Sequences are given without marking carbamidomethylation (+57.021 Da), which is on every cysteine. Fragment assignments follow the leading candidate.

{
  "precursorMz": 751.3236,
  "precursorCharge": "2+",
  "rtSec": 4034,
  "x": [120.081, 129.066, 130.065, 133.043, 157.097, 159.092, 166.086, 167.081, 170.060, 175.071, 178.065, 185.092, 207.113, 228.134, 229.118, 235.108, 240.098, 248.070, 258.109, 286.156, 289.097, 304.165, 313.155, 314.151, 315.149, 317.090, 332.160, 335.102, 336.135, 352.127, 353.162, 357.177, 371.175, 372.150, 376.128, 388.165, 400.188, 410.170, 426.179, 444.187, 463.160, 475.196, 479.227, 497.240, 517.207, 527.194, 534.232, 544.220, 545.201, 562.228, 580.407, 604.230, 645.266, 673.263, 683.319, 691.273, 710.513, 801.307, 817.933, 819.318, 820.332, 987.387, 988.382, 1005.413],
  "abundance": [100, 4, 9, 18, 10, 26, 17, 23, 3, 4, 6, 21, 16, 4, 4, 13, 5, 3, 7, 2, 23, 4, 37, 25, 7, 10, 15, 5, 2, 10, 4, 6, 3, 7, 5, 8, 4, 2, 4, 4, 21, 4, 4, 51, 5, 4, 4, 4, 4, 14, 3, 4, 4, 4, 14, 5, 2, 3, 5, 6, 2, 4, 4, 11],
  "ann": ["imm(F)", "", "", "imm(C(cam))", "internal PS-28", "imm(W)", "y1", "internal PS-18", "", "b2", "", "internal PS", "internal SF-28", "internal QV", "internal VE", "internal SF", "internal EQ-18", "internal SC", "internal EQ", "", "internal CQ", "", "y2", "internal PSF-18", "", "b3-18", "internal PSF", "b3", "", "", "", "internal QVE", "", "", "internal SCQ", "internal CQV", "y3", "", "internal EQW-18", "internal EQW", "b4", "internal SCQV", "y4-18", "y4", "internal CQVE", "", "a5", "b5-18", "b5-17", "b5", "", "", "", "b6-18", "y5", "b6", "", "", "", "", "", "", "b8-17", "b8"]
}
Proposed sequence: SSCQVEQWPSFF
Certainty: 99%
Other candidates: none close
Chemical formula: C68H92N16O21S | Mass error: -1.1 ppm | Intensity explained: 85% | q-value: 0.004 | Source protein: Uncharacterized protein C17orf78 homolog (Gm11437, Q5QR91) | Taxon: Mus musculus

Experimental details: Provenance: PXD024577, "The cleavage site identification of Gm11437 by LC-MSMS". Species sampled: Mus musculus. The sample: strain: Sf9 cells; material: purified protein from culture medium (gel band); genotype: expression of mouse Gm11437-FLAG-His; extract: in-gel digestion. Digestion of the proteins employed chymotrypsin. Analysis was carried out on Q Exactive.